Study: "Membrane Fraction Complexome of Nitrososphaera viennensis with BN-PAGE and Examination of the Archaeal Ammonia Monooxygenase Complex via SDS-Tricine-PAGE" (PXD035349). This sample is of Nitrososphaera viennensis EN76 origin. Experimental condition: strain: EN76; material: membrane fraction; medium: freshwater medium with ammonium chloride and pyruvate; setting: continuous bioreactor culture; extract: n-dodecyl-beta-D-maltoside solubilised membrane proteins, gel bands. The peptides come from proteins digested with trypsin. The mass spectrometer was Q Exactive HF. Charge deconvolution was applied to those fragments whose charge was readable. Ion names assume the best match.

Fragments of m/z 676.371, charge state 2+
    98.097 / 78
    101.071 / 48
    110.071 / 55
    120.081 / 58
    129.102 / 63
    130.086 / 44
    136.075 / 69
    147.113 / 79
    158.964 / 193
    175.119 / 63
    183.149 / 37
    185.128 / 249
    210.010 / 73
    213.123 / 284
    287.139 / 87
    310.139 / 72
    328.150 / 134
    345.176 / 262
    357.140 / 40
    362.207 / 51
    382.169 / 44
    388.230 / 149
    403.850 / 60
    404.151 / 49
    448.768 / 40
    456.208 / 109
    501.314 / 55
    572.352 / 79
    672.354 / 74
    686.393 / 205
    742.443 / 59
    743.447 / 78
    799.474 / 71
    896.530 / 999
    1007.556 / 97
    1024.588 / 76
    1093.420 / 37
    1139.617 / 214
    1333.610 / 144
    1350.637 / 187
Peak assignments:
- 98.097: a1
- 101.071: imm Q
- 175.119: y1
- 185.128: a2
- 213.123: b2
- 310.139: b3-H2O
- 328.150: b3
- 388.230: y4
- 448.768: y9++
- 456.208: b4
- 501.314: y5
- 572.352: y6
- 686.393: y7
- 799.474: y8
- 896.530: y9
- 1007.556: y10-NH3
- 1024.588: y10
- 1139.617: y11
Potential peptides:
#1 (+26.02)-VSDQPINAIGGVR, probability 80%
Measured neutral mass: 1350.727 Da